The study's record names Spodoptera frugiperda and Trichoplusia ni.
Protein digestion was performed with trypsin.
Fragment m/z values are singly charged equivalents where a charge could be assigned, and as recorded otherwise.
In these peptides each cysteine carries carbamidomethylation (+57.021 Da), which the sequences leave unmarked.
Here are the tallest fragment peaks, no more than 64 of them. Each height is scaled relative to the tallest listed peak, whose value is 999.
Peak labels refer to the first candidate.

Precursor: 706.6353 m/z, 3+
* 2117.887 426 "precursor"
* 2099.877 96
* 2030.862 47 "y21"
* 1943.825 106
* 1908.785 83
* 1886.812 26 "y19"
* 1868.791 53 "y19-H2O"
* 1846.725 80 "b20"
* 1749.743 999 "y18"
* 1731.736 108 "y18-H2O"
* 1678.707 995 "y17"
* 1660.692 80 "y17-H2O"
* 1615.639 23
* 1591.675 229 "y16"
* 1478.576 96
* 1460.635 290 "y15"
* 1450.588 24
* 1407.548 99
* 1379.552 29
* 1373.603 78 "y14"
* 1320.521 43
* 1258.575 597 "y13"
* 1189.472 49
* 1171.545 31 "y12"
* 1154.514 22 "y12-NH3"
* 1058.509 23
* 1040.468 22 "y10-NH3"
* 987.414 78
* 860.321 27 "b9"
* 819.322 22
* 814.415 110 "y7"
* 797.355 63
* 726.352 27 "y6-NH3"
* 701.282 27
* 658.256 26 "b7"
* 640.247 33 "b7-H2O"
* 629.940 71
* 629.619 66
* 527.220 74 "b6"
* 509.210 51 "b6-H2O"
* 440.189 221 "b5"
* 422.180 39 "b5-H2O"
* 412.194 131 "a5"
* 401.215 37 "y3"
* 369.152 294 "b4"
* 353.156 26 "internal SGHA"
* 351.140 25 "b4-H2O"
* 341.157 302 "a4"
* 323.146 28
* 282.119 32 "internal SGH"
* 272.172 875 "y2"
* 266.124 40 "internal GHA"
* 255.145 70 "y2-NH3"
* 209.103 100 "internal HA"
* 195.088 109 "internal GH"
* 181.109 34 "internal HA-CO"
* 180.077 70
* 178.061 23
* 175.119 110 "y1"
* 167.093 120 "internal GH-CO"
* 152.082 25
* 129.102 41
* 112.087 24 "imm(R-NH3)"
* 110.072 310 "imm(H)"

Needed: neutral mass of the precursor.
By the relation M = (m/z − 1.00728) × 3, M is 2116.884 Da.

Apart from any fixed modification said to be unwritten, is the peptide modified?
Modifications to report: none.

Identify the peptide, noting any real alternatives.
SSGHASMSDSGGGGEAGREEPR
Probability: 0.99